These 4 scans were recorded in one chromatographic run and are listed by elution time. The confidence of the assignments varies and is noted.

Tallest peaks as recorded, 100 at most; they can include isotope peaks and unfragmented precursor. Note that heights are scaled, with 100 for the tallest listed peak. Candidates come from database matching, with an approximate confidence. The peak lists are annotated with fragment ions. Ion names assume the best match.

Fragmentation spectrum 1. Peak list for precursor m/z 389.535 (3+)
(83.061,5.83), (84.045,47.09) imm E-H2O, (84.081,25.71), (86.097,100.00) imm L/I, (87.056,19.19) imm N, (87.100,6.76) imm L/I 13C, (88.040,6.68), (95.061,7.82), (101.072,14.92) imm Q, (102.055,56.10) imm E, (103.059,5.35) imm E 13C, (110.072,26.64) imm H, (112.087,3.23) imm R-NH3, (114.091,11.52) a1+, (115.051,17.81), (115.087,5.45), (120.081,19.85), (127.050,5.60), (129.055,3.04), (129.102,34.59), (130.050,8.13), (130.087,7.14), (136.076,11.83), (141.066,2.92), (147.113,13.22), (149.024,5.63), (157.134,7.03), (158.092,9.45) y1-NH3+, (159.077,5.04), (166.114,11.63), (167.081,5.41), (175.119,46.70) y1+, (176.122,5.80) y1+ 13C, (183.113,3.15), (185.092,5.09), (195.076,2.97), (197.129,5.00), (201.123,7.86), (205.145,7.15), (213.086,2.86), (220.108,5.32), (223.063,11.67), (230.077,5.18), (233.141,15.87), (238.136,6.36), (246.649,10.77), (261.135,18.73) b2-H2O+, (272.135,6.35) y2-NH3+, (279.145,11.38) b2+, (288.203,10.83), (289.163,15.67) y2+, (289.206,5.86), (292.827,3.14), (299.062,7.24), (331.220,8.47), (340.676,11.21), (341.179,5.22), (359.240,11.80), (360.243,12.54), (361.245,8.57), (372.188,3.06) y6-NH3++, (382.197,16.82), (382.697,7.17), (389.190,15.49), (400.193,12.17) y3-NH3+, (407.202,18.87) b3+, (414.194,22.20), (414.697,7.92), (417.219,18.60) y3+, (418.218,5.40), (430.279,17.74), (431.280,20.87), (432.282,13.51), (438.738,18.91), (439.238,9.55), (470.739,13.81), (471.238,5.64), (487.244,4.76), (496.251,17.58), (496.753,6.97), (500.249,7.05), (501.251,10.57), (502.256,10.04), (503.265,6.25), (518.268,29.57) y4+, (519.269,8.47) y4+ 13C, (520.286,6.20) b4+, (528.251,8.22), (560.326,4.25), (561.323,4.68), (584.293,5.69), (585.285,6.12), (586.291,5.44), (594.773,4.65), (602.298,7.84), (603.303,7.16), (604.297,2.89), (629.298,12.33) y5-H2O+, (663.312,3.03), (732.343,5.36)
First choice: [+42.0106]-VHQLETQNR
Chance of being right: 0.90
Chemical formula: C48H79N17O17 | Theoretical neutral mass: 1165.5840 Da | Bond coverage: 7 of 8 | Precursor neutral mass: 1165.583 Da

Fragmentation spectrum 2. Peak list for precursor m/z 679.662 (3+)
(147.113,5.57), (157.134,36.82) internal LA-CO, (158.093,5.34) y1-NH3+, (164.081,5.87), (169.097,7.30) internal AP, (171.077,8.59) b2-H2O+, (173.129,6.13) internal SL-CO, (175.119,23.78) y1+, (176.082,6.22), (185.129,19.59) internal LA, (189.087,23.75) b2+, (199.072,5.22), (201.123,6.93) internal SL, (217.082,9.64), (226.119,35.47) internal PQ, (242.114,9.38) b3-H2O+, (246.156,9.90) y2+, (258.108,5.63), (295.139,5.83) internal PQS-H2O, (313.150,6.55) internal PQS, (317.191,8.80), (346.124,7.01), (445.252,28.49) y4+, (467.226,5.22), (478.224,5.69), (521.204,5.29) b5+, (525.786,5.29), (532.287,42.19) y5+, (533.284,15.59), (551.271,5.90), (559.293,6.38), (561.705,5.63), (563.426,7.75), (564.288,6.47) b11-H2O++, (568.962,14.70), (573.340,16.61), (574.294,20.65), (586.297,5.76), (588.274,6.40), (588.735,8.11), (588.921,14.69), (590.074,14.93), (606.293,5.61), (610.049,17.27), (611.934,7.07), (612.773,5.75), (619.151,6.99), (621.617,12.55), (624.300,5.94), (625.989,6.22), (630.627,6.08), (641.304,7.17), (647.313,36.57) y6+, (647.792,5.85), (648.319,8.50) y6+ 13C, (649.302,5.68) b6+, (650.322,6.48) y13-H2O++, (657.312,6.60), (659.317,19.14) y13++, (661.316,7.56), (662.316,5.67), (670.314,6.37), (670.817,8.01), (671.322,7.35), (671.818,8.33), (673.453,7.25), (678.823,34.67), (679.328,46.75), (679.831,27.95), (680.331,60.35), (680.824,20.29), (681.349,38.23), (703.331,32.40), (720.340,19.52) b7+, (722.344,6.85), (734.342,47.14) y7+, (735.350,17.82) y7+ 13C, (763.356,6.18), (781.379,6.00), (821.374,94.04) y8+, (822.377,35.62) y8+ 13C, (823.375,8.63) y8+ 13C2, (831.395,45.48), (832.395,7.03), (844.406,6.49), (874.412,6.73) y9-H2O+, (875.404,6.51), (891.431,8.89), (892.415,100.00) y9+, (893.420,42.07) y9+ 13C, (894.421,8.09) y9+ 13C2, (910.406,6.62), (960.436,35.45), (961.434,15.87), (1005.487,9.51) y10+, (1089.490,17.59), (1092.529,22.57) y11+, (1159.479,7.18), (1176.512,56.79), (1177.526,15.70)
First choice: TSANM[+15.9949]KAPQSLASSN[+0.9840]SAQAR
Chance of being right: 0.99
Chemical formula: C80H137N27O33S | Theoretical neutral mass: 2035.9593 Da | Bond coverage: 14 of 19 | Precursor neutral mass: 2035.964 Da

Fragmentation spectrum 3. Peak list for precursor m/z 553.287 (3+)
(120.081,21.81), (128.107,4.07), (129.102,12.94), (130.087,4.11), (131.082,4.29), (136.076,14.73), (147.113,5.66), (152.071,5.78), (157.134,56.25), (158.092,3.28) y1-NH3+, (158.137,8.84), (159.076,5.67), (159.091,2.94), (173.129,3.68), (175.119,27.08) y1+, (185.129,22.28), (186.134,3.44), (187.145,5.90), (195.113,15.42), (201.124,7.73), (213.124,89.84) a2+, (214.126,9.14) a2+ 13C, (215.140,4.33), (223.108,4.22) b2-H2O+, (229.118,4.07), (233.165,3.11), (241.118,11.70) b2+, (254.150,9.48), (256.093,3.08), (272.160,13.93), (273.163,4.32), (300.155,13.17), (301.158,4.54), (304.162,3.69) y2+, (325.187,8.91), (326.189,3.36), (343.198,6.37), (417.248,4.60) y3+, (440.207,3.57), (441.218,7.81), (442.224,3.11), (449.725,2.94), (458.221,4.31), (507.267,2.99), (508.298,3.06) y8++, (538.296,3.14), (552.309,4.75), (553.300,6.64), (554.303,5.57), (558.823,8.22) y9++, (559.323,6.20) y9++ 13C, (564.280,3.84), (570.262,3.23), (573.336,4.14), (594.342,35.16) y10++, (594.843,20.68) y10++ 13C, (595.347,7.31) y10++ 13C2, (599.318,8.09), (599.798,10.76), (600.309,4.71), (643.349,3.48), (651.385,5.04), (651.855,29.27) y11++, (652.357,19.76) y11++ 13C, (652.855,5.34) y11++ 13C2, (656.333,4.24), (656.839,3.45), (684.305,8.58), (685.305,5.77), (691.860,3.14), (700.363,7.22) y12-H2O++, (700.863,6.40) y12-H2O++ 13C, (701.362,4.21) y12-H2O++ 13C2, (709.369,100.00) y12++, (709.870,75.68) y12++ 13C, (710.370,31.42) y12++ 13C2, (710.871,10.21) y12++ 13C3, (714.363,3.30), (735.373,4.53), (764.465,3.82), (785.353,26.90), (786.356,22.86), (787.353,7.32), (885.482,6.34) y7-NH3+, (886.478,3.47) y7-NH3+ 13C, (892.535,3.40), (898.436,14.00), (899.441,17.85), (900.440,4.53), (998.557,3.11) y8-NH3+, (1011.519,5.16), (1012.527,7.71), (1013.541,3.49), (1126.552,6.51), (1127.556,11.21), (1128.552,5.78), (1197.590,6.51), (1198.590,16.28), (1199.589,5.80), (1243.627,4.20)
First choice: [+26.0157]-DVDDATLSRLELER
Chance of being right: 0.70
Precursor neutral mass: 1656.839 Da

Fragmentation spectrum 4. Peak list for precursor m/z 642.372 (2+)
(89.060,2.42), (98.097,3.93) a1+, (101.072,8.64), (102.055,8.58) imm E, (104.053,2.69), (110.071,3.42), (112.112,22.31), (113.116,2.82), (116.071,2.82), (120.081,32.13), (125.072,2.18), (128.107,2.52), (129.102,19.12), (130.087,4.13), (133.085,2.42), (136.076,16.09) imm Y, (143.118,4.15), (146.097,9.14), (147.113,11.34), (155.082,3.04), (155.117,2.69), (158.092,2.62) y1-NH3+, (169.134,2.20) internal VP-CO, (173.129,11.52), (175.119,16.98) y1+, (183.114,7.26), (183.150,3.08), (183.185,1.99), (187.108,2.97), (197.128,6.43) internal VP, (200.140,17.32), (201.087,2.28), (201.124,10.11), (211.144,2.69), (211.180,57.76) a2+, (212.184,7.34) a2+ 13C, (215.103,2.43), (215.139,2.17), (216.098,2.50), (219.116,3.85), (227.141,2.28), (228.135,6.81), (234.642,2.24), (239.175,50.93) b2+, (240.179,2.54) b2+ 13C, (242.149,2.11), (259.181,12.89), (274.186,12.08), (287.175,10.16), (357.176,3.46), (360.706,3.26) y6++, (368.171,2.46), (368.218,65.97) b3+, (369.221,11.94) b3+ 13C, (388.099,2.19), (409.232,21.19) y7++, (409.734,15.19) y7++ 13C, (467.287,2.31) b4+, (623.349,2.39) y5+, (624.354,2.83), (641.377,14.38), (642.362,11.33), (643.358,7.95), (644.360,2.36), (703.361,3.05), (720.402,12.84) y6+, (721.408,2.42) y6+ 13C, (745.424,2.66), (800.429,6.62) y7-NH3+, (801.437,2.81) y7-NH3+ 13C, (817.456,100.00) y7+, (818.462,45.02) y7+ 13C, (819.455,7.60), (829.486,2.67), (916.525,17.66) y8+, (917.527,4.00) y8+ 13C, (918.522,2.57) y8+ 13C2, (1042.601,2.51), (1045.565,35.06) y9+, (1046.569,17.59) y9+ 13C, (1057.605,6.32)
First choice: [+26.0157]-VLEVPPVVYSR
Chance of being right: 0.80
Precursor neutral mass: 1282.729 Da

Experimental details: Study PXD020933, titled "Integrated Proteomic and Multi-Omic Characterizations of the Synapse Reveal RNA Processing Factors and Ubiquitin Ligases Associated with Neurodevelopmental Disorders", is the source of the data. The study's record names Homo sapiens and Mus musculus. Sample conditions: strain: hiPSC-derived induced neurons; material: induced neurons; time: 3 weeks; extract: postsynaptic density fraction. Peptides were generated by digestion with trypsin. Setup: Q Exactive, HCD.